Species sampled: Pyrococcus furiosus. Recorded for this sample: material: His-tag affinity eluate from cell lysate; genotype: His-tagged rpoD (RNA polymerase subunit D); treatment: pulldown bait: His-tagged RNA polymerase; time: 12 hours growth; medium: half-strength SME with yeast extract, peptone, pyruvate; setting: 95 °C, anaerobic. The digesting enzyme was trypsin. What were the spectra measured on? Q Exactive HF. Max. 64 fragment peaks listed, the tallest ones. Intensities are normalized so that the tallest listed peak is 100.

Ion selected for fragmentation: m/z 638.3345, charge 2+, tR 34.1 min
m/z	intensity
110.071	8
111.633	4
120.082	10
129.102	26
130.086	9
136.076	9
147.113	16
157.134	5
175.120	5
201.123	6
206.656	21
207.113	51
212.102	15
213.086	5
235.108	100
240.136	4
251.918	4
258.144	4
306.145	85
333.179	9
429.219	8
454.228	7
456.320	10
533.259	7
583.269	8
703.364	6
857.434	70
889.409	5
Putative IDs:
  SFAIPGGLEEQK (prob. 0.99)
Elemental formula: C57H90N14O19
Precursor mass error: +3.0 ppm
Explained intensity: 82%
Backbone bonds with an ion: 6 of 11
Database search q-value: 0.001
Observed mass: 1274.654 Da
Peak identities: 120.082: F immonium | 129.102: y1-H2O | 130.086: y1-NH3 | 147.113: y1 | 207.113: a2 | 212.102: int. PGG | 235.108: b2 | 258.144: y2-NH3 | 306.145: b3 | 429.219: y8(2+) | 454.228: int. PGGLE | 533.259: y4 | 583.269: int. PGGLEE | 703.364: y6 | 857.434: y8